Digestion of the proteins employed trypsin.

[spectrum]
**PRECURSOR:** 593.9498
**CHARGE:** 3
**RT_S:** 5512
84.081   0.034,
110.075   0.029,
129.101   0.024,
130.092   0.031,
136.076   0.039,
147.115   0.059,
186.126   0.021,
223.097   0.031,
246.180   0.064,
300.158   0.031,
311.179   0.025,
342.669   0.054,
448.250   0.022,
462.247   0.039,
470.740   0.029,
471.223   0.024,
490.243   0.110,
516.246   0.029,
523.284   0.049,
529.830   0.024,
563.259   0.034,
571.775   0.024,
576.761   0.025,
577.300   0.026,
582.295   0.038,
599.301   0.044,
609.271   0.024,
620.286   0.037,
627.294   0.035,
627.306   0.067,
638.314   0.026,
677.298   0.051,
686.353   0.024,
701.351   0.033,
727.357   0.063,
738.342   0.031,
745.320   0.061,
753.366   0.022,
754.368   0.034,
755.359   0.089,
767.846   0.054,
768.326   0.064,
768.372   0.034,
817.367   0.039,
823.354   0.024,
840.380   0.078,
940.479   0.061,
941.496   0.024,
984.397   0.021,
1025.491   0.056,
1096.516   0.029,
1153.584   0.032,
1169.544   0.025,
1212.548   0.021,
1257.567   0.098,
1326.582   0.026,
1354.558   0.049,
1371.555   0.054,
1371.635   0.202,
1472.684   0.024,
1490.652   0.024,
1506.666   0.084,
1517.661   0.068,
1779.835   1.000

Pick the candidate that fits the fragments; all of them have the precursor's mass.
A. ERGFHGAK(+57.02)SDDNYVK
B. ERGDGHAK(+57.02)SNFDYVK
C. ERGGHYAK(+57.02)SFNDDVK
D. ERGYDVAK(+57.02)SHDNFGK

Candidate A: ERGFHGAK(+57.02)SDDNYVK. Matched b and y ions: 21 for A, 5 for B, 4 for C and 2 for D.

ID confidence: 90%
Explained peaks:
m/z 147.115: y1
m/z 246.180: y2
m/z 523.284: y4
m/z 638.314: y5
m/z 753.366: y6
m/z 840.380: y7
m/z 1025.491: y8
m/z 1096.516: y9
m/z 1153.584: y10
m/z 577.300: y10^2
m/z 490.243: b4
m/z 627.294: b5
m/z 342.669: b6^2
m/z 755.359: b7
m/z 940.479: b8
m/z 470.740: b8^2
m/z 571.775: b10^2
m/z 1257.567: b11
m/z 1371.635: b12
m/z 767.846: b13^2
m/z 817.367: b14^2
m/z 129.101: y1-H2O
m/z 620.286: y5-H2O
m/z 823.354: y7-NH3
m/z 609.271: b5-H2O
m/z 738.342: b7-NH3
m/z 563.259: b10-NH3^2
m/z 1354.558: b12-NH3
m/z 677.298: b12-H2O^2
m/z 1517.661: b13-NH3
m/z 462.247: a4
m/z 599.301: a5
m/z 727.357: a7
m/z 1779.835: parent
m/z 84.081: imm K-NH3
m/z 136.076: imm Y
m/z 941.496: b8 isotope